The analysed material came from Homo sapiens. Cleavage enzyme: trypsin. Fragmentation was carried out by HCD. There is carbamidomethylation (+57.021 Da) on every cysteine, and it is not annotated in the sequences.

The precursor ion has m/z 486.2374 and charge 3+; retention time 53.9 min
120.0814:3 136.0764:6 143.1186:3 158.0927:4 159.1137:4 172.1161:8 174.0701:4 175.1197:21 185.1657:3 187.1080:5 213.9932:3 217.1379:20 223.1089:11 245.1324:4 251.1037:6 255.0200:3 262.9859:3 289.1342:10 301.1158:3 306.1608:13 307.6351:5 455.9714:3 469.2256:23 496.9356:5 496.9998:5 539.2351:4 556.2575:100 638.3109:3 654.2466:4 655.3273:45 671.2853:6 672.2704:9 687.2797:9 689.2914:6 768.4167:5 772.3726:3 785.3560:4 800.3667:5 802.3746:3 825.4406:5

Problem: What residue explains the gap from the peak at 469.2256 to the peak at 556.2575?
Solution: gap=87.0319; residue=serine (S); residue mass=87.0320

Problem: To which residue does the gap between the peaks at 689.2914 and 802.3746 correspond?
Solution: Peak-to-peak difference 113.0832; matches leucine or isoleucine (L/I), residue mass 113.0841.

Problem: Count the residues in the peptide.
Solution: Peptide length = 13 residues.

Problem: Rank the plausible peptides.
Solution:
#1 MIGENSGLVSYMR, very strong, 99%

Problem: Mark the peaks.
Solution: y1+ = 175.1197 | y2+ = 306.1608 | y3+ = 469.2256 | y4+ = 556.2575 | y5+ = 655.3273 | y6+ = 768.4167 | y7+ = 825.4406 | b2+ = 245.1324 | b7+ = 689.2914 | b8+ = 802.3746 | y1-NH3+ = 158.0927 | y2-NH3+ = 289.1342 | y4-NH3+ = 539.2351 | b7-H2O+ = 671.2853 | b7-NH3+ = 672.2704 | b8-NH3+ = 785.3560 | a2+ = 217.1379 | VS-CO internal = 159.1137 | VS internal = 187.1080 | SY-CO internal = 223.1089 | SY internal = 251.1037 | GEN internal = 301.1158 | Imm-Y = 136.0764